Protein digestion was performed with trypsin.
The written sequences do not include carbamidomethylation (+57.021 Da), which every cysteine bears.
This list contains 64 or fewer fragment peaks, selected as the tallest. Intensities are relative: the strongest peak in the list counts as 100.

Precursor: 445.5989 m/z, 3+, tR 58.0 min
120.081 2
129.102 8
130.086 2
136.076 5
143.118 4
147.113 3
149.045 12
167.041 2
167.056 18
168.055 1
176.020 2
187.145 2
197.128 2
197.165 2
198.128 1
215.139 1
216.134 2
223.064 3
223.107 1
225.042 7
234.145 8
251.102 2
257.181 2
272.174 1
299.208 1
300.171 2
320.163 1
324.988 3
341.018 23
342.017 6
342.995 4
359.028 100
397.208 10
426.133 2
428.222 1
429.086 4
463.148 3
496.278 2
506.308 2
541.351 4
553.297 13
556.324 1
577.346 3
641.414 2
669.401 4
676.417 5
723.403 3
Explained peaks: y1-H2O = 129.102; y1-NH3 = 130.086; imm Y = 136.076; y1 = 147.113; y2-H2O = 216.134; y2 = 234.145; y3 = 397.208; y4 = 496.278; b4 = 541.351; y5 = 553.297; a6 = 641.414; b6 = 669.401; y7 = 723.403
Peptide call: KIWLAGLGVYSK (99%)
Modifications: none
Molecular formula: C65H103N15O15
Calculated monoisotopic mass: 1333.7758 Da
Error: -0.7 ppm
Share of listed intensity explained: 23%
Bonds covered: 8 of 11
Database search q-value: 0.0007
Order not fixed by the main ion series: K1-L4